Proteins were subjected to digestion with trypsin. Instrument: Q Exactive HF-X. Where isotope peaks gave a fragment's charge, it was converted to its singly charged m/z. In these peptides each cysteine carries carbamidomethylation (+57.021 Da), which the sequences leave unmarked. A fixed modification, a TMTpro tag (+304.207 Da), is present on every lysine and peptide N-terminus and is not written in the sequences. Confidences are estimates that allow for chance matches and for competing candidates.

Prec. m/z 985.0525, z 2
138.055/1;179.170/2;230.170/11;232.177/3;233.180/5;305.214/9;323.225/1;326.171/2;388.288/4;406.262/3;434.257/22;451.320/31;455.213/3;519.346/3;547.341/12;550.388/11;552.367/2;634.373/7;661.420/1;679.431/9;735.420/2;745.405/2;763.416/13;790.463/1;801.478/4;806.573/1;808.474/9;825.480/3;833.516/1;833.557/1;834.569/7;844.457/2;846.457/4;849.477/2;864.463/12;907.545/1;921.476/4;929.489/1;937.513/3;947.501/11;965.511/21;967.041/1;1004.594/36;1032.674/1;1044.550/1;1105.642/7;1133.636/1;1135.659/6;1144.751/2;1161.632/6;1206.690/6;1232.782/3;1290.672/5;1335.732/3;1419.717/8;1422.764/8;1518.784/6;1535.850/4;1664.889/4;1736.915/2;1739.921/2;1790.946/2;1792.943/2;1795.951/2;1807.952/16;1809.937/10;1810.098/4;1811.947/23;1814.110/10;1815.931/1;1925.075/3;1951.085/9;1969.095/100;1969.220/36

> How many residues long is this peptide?
It has 12 residues.

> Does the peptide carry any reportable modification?
None.

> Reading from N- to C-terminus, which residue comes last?
Lysine, K.

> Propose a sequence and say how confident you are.
EISETTPVEEVK (99%)

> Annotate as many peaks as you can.
1969.095 -> p; 1004.594 -> y6; 451.320 -> y1; 434.257 -> b1; 965.511 -> b6; 763.416 -> b4; 547.341 -> b2; 864.463 -> b5; 550.388 -> y2; 947.501 -> b6-18; 808.474 -> y4; 679.431 -> y3; 305.214 -> whole tag; 1422.764 -> y10; 1419.717 -> b10; 634.373 -> b3; 1105.642 -> y7; 1206.690 -> y8; 1518.784 -> b11; 1161.632 -> b8; 1290.672 -> b9; 1535.850 -> y11; 846.457 -> b5-18; 1335.732 -> y9; 937.513 -> a6; 406.262 -> a1; 519.346 -> a2; 455.213 -> internal-PVEE; 735.420 -> a4; 745.405 -> b4-18; 326.171 -> internal-PVE; 1044.550 -> b7-18; 790.463 -> y4-18; 1133.636 -> a8; 661.420 -> y3-18; 907.545 -> y5

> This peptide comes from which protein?
La-related protein 4 isoform X1 (LARP4, A0A9F2R4Z1), residues 226 to 237.

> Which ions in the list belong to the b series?
b1, b2, b3, b4, b5, b6, b8, b9, b10 and b11.

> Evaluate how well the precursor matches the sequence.
Since the calculated m/z is 985.0529, the error works out to -0.4 ppm.